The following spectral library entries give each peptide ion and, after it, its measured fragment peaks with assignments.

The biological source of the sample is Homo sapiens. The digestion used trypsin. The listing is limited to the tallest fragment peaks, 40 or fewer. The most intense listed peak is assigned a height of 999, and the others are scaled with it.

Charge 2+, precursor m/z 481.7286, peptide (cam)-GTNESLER
moz 267.108, I 49
moz 287.133, I 29, annotation y2-NH3
moz 304.160, I 109, annotation y2
moz 312.127, I 23, annotation b3-H2O
moz 313.110, I 31, annotation b3-NH3
moz 356.174, I 42
moz 379.122, I 26
moz 396.149, I 25
moz 396.174, I 19
moz 397.132, I 33
moz 400.218, I 24, annotation y3-NH3
moz 416.698, I 19
moz 417.243, I 207, annotation y3
moz 432.690, I 21
moz 433.198, I 33
moz 441.208, I 35
moz 441.699, I 101
moz 450.210, I 235
moz 464.213, I 35
moz 472.724, I 73, annotation parent-H2O 2+
moz 486.260, I 42, annotation y4-H2O
moz 504.274, I 524, annotation y4
moz 615.308, I 125, annotation y5-H2O
moz 633.318, I 395, annotation y5
moz 643.299, I 32
moz 712.326, I 60
moz 713.316, I 65
moz 714.310, I 26
moz 729.349, I 69, annotation y6-H2O
moz 730.336, I 165, annotation y6-NH3
moz 747.359, I 999, annotation y6
moz 747.392, I 29
moz 758.331, I 63
moz 826.367, I 29
moz 830.396, I 31, annotation y7-H2O
moz 831.378, I 21, annotation y7-NH3
moz 841.367, I 42
moz 848.408, I 66, annotation y7
moz 858.394, I 28
moz 859.378, I 79
Confidence: probable, 90%